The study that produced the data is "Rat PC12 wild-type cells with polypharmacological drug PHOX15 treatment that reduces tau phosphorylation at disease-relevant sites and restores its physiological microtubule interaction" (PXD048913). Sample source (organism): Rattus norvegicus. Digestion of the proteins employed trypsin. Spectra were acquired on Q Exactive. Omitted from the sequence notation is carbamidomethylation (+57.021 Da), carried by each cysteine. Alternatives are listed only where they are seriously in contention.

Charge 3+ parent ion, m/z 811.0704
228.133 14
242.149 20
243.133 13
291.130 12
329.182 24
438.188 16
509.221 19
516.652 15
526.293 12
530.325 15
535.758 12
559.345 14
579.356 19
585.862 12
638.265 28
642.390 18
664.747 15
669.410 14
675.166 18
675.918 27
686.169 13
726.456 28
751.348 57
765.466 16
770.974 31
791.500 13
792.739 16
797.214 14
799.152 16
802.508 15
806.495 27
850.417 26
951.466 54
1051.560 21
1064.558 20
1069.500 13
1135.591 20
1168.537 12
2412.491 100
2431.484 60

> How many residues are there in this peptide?
It contains 21 residues.

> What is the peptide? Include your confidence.
IQSPQEWEAVQALTVLEACMK
Certainty: 0.99

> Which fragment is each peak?
| m/z | ion |
|---|---|
| 242.149 | b_2+ |
| 329.182 | b_3+ |
| 438.188 | y_3+ |
| 509.221 | y_4+ |
| 638.265 | y_5+ |
| 751.348 | y_6+ |
| 850.417 | y_7+ |
| 951.466 | y_8+ |
| 1064.558 | y_9+ |
| 1069.500 | b_9+ |
| 1135.591 | y_10+ |